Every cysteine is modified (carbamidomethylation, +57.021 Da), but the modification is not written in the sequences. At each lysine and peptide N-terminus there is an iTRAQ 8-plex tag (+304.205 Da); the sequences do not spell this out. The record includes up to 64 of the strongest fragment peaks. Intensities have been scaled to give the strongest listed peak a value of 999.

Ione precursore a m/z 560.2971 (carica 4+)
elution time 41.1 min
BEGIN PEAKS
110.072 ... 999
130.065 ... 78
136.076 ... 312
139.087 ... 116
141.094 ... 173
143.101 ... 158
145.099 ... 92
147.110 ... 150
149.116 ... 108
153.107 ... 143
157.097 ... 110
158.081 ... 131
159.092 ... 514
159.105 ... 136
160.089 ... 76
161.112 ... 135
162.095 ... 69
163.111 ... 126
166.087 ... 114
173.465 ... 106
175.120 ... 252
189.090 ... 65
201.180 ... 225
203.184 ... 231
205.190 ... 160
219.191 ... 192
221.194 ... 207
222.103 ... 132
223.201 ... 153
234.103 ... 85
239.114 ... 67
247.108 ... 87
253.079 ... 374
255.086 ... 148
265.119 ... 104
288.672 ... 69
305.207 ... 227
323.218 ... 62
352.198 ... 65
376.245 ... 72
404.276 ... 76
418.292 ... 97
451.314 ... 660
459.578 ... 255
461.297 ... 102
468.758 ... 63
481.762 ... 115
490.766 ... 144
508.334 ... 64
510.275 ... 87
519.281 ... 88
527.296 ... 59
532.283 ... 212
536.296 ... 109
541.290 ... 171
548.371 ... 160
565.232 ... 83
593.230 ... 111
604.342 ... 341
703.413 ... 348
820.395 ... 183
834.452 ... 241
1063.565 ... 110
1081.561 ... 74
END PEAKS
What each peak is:
ion	m/z
immonium H	110.072
immonium W	159.092
y1	175.120
b2²⁺	288.672
b6-H2O²⁺	481.762
b6²⁺	490.766
b7-H2O²⁺	532.283
b7²⁺	541.290
y6	604.342
y7	703.413
y8	834.452
b7-H2O	1063.565
b7	1081.561
Match: RDTTTTTWHMVSATVAR
Posterior probability: 0.90
Modifications: only the fixed ones | Elemental formula: C88[13C]7H156N29[15N]O30S | Mass error: +2.8 ppm | Intensity explained: 33% | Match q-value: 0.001

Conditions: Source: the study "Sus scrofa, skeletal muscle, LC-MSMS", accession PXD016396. Source species: Sus scrofa domesticus. Sample conditions: run type: fraction series; strain: Duroc x Landrace x Large White crossbred; material: longissimus dorsi skeletal muscle; multiplexed diets: control (1.31% lysine), lysine deficiency (0.83% lysine), lysine rescue, pooled reference; fraction: 12. Digestion was done with trypsin. Recorded with HCD fragmentation (instrument: Orbitrap Fusion).